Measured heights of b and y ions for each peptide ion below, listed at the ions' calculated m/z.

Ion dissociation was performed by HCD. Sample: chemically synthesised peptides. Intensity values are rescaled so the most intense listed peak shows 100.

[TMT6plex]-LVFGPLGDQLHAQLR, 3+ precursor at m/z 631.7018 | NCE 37
175.119	11	y1
288.203	5	y2
312.682	26	y5^2
343.254	15	b1
369.224	4	y6^2
416.262	10	y3
442.323	30	b2
487.299	40	y4
490.767	2	y8^2
519.278	5	y9^2
575.820	1	y10^2
589.391	19	b3
624.358	57	y5
646.413	100	b4
652.857	3	y12^2
703.903	3	b11^2
726.391	1	y13^2
737.442	19	y6
739.422	3	b12^2
743.465	1	b5
803.451	1	b13^2
856.549	10	b6
865.500	10	y7
913.571	4	b7
980.527	6	y8
1028.598	15	b8
1037.549	19	y9
1150.633	5	y10
1156.656	8	b9
1247.686	1	y11
1269.740	4	b10
1304.707	2	y12

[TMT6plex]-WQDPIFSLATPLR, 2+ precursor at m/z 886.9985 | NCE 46
175.119	59	y1
288.203	2	y2
385.256	28	y3
416.250	48	b1
486.303	6	y4
544.308	28	b2
557.341	5	y5
659.335	100	b3
670.425	5	y6
756.388	18	b4
757.457	6	y7
869.472	23	b5
904.525	5	y8
1016.540	6	b6
1103.572	6	b7
1114.662	49	y10
1229.689	1	y11

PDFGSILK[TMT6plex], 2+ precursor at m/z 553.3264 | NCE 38
213.087	97	b2
360.155	12	b3
376.276	71	y1
417.177	8	b4
489.360	100	y2
504.209	9	b5
602.444	34	y3
689.476	29	y4
746.497	54	y5
893.566	29	y6
1008.593	19	y7

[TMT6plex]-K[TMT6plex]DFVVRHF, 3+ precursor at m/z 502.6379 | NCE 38
166.086	19	y1
294.218	10	b1^2
303.145	37	y2
351.731	100	b2^2
425.265	29	b3^2
459.246	4	y3
474.800	42	b4^2
524.334	35	b5^2
558.315	6	y4
587.428	3	b1
602.384	35	b6^2
657.383	12	y5
702.455	5	b2
804.452	22	y6
919.478	6	y7
948.592	3	b4

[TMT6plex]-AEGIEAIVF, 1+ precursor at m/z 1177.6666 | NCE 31
301.207	9	b1
430.250	19	b2
487.271	20	b3
600.355	28	b4
729.398	65	b5
800.435	100	b6
913.519	80	b7
1012.588	33	b8

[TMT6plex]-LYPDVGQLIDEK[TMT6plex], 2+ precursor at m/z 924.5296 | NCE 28
343.254	54	b1
376.276	21	y1
505.318	64	y2
506.318	100	b2
620.345	13	y3
671.874	6	y10^2
718.397	40	b4
733.429	10	y4
753.406	13	y11^2
817.466	12	b5
846.513	8	y5
874.487	4	b6
974.572	4	y6
1002.546	6	b7
1031.593	14	y7
1115.630	5	b8
1130.662	22	y8
1228.714	5	b9
1342.742	37	y10
1343.741	49	b10
1472.783	4	b11
1505.805	9	y11

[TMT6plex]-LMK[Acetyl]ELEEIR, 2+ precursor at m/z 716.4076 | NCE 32
175.119	42	y1
288.203	100	y2
343.254	32	b1
387.225	5	b4^2
417.246	17	y3
443.767	5	b5^2
474.295	12	b2
508.288	3	b6^2
546.288	3	y4
644.400	10	b3
659.372	10	y5
773.443	19	b4
788.415	4	y6
886.527	7	b5
958.520	5	y7
1015.570	11	b6
1089.561	11	y8
1144.612	18	b7
1257.696	3	b8

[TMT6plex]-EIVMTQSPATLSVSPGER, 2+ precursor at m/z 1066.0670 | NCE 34
175.119	26	y1
304.162	1	y2
359.213	98	b1
361.183	1	y3
458.236	36	y4
472.297	100	b2
545.268	26	y5
557.299	1	y11^2
571.365	99	b3
644.336	9	y6
702.406	54	b4
731.368	18	y7
803.453	28	b5
844.452	8	y8
931.512	30	b6
945.500	6	y9
1016.537	4	y10
1018.544	38	b7
1113.590	46	y11
1115.597	1	b8
1186.634	5	b9
1200.622	30	y12
1287.682	6	b10
1328.680	16	y13
1400.766	4	b11
1429.728	26	y14
1487.798	3	b12
1560.769	28	y15
1586.866	2	b13
1659.837	17	y16
1673.898	3	b14
1772.921	7	y17

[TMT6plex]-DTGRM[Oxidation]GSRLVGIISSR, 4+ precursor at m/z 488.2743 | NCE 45
175.119	100	y1
262.151	15	y2
316.690	10	y6^2
330.187	19	b4^2
345.197	100	b1
349.183	66	y3
446.245	17	b2
459.249	3	b11^3
462.267	67	y4
502.284	6	y14^3
503.266	27	b3
544.333	10	y10^2
572.844	30	y11^2
575.351	16	y5
632.373	77	y6
731.441	23	y7
844.525	13	y8

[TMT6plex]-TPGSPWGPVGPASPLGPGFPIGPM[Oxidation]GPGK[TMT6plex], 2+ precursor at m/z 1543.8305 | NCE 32
331.218	70	b1
376.276	20	y1
433.297	3	y2
485.292	10	b3
530.350	42	y3
572.324	68	b4
587.371	59	y4
734.407	3	y5
831.460	44	y6
833.963	2	y15^2
855.456	48	b6
888.481	100	y7
912.478	53	b7
990.035	3	y19^2
1001.565	5	y8
1009.530	5	b8
1088.095	4	y21^2
1098.618	82	y9
1108.599	46	b9
1116.606	8	y22^2
1165.620	29	b10
1245.686	8	y10
1258.172	6	y24^2
1301.688	4	y25^2
1302.708	4	y11
1333.710	14	b12
1378.725	6	y27^2
1399.760	19	y12
1420.742	29	b13
1456.782	16	y13
1630.879	9	b15
1666.919	10	y15
1687.901	8	b16
1979.062	2	y19